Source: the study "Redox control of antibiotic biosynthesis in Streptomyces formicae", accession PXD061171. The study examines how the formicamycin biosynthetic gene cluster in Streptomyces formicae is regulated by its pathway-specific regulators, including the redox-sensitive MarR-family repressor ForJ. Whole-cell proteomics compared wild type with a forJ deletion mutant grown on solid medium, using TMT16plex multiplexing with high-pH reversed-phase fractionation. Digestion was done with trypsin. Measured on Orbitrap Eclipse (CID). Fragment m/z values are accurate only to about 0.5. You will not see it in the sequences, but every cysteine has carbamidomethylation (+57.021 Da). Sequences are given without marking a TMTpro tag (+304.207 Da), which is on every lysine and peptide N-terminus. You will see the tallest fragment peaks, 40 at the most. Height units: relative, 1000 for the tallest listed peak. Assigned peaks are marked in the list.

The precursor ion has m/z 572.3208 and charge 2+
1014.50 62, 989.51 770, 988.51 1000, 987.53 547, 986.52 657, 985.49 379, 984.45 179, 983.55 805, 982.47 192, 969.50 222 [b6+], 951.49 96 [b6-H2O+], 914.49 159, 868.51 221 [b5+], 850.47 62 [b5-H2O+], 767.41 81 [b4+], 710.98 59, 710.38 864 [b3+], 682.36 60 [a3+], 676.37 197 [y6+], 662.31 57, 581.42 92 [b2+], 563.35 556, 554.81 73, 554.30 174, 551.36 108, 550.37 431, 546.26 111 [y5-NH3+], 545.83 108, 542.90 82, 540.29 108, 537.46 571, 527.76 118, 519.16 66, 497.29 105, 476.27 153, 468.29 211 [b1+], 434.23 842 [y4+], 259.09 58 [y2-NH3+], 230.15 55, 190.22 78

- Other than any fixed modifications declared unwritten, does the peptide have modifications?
  Nope.

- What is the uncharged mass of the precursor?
  With 1.00728 as the proton mass, (m/z − 1.00728) × 2 = 1142.627 Da.

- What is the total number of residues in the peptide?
  7 amino acid residues.

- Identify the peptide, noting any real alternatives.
  YLEGTTR
Est. probability: 0.99
Could also be: -

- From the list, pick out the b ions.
  b1, b2, b3, b4, b5 and b6.